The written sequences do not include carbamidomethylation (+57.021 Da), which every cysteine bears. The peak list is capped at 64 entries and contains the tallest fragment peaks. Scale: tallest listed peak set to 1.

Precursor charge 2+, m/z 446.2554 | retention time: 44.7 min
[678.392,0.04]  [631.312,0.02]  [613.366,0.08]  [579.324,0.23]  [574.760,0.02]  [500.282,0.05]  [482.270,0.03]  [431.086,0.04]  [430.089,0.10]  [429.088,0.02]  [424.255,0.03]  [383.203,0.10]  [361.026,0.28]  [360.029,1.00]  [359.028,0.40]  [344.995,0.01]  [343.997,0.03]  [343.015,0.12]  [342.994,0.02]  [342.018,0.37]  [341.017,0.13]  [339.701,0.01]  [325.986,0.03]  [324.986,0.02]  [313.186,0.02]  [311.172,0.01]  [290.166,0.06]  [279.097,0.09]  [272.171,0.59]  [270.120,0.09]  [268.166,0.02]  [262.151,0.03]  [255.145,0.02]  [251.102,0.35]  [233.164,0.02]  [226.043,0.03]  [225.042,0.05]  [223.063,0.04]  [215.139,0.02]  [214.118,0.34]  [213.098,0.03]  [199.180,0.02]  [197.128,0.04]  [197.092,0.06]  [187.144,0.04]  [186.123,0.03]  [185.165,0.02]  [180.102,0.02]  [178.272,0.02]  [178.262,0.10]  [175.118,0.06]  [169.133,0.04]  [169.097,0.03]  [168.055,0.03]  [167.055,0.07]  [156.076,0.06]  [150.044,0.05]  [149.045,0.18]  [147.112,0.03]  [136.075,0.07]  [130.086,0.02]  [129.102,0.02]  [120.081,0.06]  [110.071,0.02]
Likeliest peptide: VNVPVIGGH, high
Formula: C40H66N12O11 | Calculated monoisotopic mass: 890.4974 Da | Share of listed intensity explained: 19% | Backbone bonds with an ion: 7 of 8 | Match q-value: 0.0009 | Protein: Malate dehydrogenase (MDH2, A0A096NA99) | Residues: 192-200 | Stretches of unproven order: V1-N2
Peaks accounted for:
mz,ion
110.071,immonium H
156.076,y1
186.123,a2
197.092,b2-NH3
213.098,y2
214.118,b2
270.120,y3
290.166,y6(2+)
313.186,b3
339.701,y7(2+)
383.203,y4
482.270,y5
579.324,y6
678.392,y7

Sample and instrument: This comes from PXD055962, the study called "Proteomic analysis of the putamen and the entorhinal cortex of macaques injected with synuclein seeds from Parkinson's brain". The sample: organism: Papio (baboon). The digesting enzyme was trypsin. Tandem mass spectra were obtained on Orbitrap Fusion Lumos by means of HCD fragmentation.